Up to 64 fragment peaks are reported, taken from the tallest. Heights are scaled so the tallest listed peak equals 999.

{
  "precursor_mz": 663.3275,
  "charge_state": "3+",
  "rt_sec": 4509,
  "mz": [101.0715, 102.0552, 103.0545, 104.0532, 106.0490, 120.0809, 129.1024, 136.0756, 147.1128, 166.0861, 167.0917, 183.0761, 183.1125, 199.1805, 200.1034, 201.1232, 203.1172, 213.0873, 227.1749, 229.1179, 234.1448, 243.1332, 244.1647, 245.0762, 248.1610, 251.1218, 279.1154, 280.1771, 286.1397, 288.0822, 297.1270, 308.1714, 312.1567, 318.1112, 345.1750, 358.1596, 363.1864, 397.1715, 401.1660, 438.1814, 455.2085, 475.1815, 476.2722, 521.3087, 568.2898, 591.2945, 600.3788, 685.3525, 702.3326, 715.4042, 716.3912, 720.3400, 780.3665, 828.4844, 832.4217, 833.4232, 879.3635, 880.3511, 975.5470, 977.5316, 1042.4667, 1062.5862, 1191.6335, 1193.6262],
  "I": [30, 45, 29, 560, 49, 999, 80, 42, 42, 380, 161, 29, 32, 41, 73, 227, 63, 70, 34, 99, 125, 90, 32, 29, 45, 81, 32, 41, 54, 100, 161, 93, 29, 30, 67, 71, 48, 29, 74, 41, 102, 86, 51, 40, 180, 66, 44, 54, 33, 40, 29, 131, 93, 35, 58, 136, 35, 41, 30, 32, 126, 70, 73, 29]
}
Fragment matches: 147.11 y1, 234.14 y2, 363.19 y3, 476.27 y4, 591.29 y5, 720.34 y6, 833.42 y7, 308.17 b2, 455.21 b3, 568.29 b4, 780.37 b6, 1042.47 b8, 129.10 y1-18, 345.18 y3-18, 702.33 y6-18, 167.09 a1, 280.18 a2, 199.18 int(LL-28), 201.12 int(DL-28), 213.09 int(PD), 227.17 int(LL), 229.12 int(DL), 243.13 int(LE), 245.08 int(ED), 358.16 int(LED), 475.18 int(PDFD), 102.06 immonium E, 104.05 immonium M, 120.08 immonium F
Top hit: (cam)-HLM(ox)LPDFDLLEDIESK (0.40); else H(cam)LM(ox)LPDFDLLEDIESK (0.35)
The site of the modification is ambiguous.
Observed mass: 1986.961 Da

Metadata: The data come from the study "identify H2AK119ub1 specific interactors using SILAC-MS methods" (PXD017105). Taxon: Homo sapiens. Recorded for this sample: strain: HEK293T; material: nuclear extract pull-down; extract: mononucleosome pull-down, in-gel digest; bait: H2AK119ub1 mononucleosome and unmodified H2A mononucleosome mixed. Proteolysis was carried out with trypsin. Instrument: Q Exactive; fragmentation: HCD.